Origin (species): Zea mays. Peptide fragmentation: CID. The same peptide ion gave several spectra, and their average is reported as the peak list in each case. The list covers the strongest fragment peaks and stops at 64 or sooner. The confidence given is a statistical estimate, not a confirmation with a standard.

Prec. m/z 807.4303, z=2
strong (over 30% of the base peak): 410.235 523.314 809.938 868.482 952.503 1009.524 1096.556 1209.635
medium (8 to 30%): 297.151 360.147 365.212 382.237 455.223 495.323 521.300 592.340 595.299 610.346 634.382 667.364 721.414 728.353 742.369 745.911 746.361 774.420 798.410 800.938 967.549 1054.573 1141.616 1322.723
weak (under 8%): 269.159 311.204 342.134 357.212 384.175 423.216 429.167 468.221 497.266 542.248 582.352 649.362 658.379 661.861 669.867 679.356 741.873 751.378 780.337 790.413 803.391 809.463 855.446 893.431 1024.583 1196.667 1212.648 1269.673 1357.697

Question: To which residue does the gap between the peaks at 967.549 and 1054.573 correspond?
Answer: A gap of 87.024 fits serine (S), residue mass 87.032.

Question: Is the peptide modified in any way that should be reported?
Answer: No, nothing to report.

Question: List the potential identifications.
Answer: IGSSGASSVFSLFNLK (0.99)

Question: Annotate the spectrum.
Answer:
mz,ion
868.48,y(7)
1141.62,y(10)
1054.57,y(9)
721.41,y(6)
798.41,prec-H2O++
967.55,y(8)
521.30,y(4)
742.37,y(15)-NH3++
746.36,b(9)
455.22,b(6)-H2O
634.38,y(5)
728.35,b(9)-H2O
893.43,b(10)
1212.65,y(11)
1269.67,y(12)
542.25,b(7)-H2O
357.21,y(3)-NH3
741.87,y(15)-H2O++
384.18,b(5)-H2O

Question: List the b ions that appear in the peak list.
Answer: b9 and b10.